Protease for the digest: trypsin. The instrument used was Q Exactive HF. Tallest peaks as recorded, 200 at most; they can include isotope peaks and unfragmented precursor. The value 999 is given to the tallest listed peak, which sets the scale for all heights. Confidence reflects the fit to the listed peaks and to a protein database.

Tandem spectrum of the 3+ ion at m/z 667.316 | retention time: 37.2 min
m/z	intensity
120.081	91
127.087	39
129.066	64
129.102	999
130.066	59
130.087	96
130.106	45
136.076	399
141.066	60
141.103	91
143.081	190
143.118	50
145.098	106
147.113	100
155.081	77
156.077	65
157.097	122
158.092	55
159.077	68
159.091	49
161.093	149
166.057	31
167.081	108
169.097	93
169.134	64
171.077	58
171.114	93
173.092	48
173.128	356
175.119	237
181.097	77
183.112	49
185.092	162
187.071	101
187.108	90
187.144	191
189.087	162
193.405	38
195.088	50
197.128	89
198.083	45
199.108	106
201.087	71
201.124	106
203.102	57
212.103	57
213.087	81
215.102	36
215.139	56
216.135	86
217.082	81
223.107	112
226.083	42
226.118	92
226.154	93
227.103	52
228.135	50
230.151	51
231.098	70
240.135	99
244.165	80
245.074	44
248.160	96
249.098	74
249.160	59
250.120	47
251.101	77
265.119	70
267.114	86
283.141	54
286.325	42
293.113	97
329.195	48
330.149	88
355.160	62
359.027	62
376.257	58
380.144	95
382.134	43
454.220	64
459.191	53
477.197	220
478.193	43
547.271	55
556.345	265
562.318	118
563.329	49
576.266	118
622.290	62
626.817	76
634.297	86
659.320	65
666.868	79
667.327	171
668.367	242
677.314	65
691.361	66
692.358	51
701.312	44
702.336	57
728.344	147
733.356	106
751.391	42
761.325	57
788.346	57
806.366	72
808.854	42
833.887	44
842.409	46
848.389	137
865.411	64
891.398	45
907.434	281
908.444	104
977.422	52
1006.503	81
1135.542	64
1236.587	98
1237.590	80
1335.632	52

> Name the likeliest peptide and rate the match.
STPSYEVTEVSEEGEKTK
Match confidence: very strong, 99%
Next best: none

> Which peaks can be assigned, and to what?
129.102 y1-H2O | 130.087 y1-NH3 | 130.106 y1-H2O isotope | 136.076 imm. Y | 147.113 y1 | 161.093 a2 | 171.077 b2-H2O | 189.087 b2 | 230.151 y2-H2O | 248.160 y2 | 355.160 b4-H2O | 376.257 y3 | 380.144 internal SYE | 454.220 y8++ | 477.197 internal PSYE | 562.318 y5 | 576.266 internal PSYEV | 659.320 y12-H2O++ | 677.314 internal PSYEVT | 691.361 y6 | 692.358 y6 isotope | 907.434 y8 | 908.444 y8 isotope | 1006.503 y9 | 1135.542 y10 | 1236.587 y11 | 1237.590 y11 isotope

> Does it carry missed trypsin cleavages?
Cleavage did not occur after K16; the total is 1.

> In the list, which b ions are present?
b2.